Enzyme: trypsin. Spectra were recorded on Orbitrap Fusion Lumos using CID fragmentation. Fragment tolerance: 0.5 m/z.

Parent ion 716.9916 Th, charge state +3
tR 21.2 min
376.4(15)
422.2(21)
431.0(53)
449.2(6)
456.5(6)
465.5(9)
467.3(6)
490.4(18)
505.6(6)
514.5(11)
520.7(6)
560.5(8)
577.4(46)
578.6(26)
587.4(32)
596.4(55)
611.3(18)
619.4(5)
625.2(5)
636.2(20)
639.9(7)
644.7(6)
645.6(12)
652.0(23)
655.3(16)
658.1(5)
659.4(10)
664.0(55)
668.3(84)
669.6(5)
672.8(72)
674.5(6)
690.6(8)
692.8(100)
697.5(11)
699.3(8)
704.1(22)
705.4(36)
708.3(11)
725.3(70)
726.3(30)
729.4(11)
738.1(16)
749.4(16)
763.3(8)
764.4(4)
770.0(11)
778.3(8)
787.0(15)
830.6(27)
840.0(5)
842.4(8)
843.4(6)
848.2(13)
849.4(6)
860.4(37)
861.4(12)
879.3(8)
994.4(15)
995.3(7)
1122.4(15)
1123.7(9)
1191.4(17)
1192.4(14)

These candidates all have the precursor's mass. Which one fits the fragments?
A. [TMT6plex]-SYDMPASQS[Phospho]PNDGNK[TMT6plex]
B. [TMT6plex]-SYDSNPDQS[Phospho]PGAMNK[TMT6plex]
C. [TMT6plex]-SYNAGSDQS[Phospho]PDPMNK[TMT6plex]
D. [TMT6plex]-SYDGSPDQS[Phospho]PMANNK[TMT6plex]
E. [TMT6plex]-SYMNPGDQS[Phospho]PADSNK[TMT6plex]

The answer is [TMT6plex]-SYMNPGDQS[Phospho]PADSNK[TMT6plex], option E. Count the b and y ions that match: 6 for A, 5 for B, 4 for C, 6 for D and 17 for E.

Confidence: 0.99
Peak labels: {"376.4": "y1 +K[TMT6plex]", "490.4": "y2 +N", "577.4": "y3 +S", "763.3": "y5 +AD", "860.4": "y6 +P", "431.0": "y6²⁺", "514.5": "y7²⁺ +S[Phospho]", "770.0": "y12²⁺", "611.3": "b3 +[TMT6plex]-SYM", "725.3": "b4 +N", "879.3": "b6 +PG", "994.4": "b7 +D", "1122.4": "b8 +Q", "645.6": "b9²⁺ +S[Phospho]", "729.4": "b11²⁺ +PA", "787.0": "b12²⁺ +D", "830.6": "b13²⁺ +S", "674.5": "y4-H2O", "842.4": "y6-H2O", "465.5": "y7-H3PO4²⁺", "704.1": "y11-H2O²⁺", "708.3": "b4-NH3", "596.4": "b9-H3PO4²⁺", "644.7": "b10-H3PO4²⁺", "738.1": "b12-H3PO4²⁺", "636.2": "y9²⁺ or b9-H2O²⁺", "664.0": "y11-H3PO4²⁺ or y10²⁺", "726.3": "b4+i", "764.4": "y5+i", "995.3": "b7+i"}